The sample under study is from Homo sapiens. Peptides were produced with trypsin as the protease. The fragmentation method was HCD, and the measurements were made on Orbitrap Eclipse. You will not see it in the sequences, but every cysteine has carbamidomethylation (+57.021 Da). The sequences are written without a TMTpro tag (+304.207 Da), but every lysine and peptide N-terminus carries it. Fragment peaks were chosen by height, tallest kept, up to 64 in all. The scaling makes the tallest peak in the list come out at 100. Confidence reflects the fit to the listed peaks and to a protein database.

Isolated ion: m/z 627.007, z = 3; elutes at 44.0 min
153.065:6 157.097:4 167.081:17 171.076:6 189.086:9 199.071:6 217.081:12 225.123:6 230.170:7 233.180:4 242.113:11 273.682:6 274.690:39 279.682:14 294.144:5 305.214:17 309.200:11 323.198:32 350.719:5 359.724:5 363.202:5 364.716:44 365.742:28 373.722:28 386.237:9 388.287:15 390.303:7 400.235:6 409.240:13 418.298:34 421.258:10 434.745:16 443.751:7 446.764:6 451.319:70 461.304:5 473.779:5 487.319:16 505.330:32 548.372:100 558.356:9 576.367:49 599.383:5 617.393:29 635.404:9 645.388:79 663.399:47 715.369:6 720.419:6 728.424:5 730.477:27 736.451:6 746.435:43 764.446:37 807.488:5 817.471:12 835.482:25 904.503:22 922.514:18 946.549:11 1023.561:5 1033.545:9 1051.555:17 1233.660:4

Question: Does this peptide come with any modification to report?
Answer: Yes; phosphorylation on S10.

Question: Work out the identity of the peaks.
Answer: 451.32 y(1), 548.37 y(2), 274.69 y(2)(2+), 715.37 y(3), 418.30 b(1), 505.33 b(2), 576.37 b(3), 663.40 b(4), 764.45 b(5), 835.48 b(6), 922.51 b(7), 1051.56 b(8), 617.39 y(3)-H3PO4, 309.20 y(3)-H3PO4(2+), 730.48 y(4)-H3PO4, 365.74 y(4)-H3PO4(2+), 946.55 y(6)-H3PO4, 473.78 y(6)-H3PO4(2+), 487.32 b(2)-H2O, 558.36 b(3)-H2O, 645.39 b(4)-H2O, 746.44 b(5)-H2O, 817.47 b(6)-H2O, 904.50 b(7)-H2O, 1033.55 b(8)-H2O, 1233.66 b(10)-H3PO4, 390.30 a(1), 635.40 a(4), 736.45 a(5), 807.49 a(6), 1023.56 a(8), 171.08 internal ST-H2O, 189.09 internal ST, 199.07 internal SE-H2O, 217.08 internal SE, 305.21 tag ion

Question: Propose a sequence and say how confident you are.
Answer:
#1 LSASTASELS(ph)PK | 99%